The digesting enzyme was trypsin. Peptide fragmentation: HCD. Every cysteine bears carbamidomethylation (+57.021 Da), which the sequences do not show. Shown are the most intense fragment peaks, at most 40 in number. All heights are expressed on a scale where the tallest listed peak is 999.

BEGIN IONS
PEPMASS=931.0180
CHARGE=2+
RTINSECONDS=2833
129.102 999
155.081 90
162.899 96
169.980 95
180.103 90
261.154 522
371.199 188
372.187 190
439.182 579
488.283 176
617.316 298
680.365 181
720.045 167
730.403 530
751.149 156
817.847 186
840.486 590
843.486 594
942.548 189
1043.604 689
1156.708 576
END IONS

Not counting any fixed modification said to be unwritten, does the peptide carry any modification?
No modification to report.

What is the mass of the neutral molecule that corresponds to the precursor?
1860.021 Da, which is the difference m/z − 1.00728 multiplied by 2.

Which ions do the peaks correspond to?
261.15 -> y2 +NK; 488.28 -> y4 +VQ; 617.32 -> y5 +E; 730.40 -> y6 +I; 843.49 -> y7 +L; 942.55 -> y8 +V; 1043.60 -> y9 +T; 1156.71 -> y10 +I; 129.10 -> y1-H2O; 371.20 -> y3-H2O; 372.19 -> y3-NH3

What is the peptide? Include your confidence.
1. EVKNSFITVLIEVQNK (99%)